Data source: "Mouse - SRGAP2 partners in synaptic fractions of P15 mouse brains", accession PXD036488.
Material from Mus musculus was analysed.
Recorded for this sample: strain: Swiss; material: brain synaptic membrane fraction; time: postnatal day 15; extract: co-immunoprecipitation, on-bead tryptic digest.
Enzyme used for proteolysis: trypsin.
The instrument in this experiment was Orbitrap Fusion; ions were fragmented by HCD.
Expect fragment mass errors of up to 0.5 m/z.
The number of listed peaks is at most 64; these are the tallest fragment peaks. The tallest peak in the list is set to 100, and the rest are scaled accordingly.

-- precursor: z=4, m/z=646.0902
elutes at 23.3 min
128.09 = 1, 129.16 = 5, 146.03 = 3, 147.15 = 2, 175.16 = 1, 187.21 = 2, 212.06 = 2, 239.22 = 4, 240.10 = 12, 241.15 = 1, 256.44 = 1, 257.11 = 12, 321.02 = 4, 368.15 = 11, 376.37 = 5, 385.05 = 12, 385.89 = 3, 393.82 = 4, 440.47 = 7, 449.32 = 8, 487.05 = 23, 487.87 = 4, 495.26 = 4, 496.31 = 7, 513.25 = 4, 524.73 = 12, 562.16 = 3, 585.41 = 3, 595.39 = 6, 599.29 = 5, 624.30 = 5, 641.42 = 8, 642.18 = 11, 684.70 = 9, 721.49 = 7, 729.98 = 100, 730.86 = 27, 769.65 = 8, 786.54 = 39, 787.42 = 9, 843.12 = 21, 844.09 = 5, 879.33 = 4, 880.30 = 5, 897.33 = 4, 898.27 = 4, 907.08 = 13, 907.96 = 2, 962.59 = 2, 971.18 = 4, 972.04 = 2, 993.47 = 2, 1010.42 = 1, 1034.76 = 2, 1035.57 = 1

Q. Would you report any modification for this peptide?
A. Nope.

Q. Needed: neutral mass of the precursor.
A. The calculation (m/z − 1.00728) × 4 returns 2580.332 Da.

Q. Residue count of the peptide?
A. The peptide has 21 residues.

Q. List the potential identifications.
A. QQQQQQQILPGDRKPLYHYGR
How sure: 99%
Could also be: -

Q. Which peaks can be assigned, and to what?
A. y1 at 175.16, b2-H2O at 239.22, b2-NH3 at 240.10, b2 at 257.11, b3-NH3 at 368.15, b3 at 385.05, b3 isotope at 385.89, y12³⁺ at 487.05, b4-H2O at 495.26, b4-NH3 at 496.31, b4 at 513.25, y13³⁺ at 524.73, y9²⁺ at 595.39, b5-NH3 at 624.30, b5 at 641.42, y12²⁺ or b18³⁺ at 729.98, y13²⁺ at 786.54, y14²⁺ at 843.12, b7 at 897.33, y15²⁺ at 907.08, y16²⁺ at 971.18, b8-NH3 at 993.47